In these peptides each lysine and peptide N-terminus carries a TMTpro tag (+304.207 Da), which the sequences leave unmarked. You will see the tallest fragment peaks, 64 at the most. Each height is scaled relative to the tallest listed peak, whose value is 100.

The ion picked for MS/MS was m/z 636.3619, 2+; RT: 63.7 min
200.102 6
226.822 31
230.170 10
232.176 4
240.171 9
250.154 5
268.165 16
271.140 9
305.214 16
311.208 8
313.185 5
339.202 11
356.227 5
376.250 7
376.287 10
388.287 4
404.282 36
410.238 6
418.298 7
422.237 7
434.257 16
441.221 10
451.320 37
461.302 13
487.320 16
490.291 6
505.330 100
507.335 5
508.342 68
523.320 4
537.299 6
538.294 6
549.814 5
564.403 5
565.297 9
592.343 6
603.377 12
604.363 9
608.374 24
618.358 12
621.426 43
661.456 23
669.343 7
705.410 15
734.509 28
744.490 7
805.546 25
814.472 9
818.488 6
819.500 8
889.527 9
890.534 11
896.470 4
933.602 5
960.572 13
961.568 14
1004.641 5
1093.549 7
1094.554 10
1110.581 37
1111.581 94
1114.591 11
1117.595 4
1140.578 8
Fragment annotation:
| m/z | ion |
|---|---|
| 669.343 | y5 |
| 896.470 | y7 +NL |
| 376.250 | b1 +A |
| 490.291 | b2 +N |
| 603.377 | b3 +L |
| 814.472 | b5 +PN |
| 441.221 | y3-NH3 |
| 305.214 | intact tag |
Plausible peptides:
1. ANLPNPWR (90%)
Chemical formula: C52[13C]7H91N15[15N]2O14 | Monoisotopic mass: 1270.7107 Da | Explained intensity: 7% | Bond coverage: 4 of 7 | Protein: Small heat shock protein (hspC, Q6MPD8) | Taxon: Bdellovibrio bacteriovorus | Observed mass: 1270.709 Da
Probably mixed in: LADTIAAHM(ox)PLK (3+), giving y1 451.320, y2 564.403, b3 604.363, y3 661.456, b4 705.410, b5 818.488, b6 889.527

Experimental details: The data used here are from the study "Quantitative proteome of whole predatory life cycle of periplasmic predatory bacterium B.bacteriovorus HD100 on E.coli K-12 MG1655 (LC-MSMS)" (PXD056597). In terms of species, the sample is from Bdellovibrio bacteriovorus HD100. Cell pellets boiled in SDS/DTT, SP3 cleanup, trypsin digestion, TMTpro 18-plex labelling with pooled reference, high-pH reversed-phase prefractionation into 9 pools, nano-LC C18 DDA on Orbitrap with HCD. Sample details: strain: HD100 and K-12 MG1655; material: cell pellet; genotype: wild type; medium: Ca/HEPES buffer. Proteins were digested with trypsin. Spectra were acquired on Orbitrap Fusion Lumos.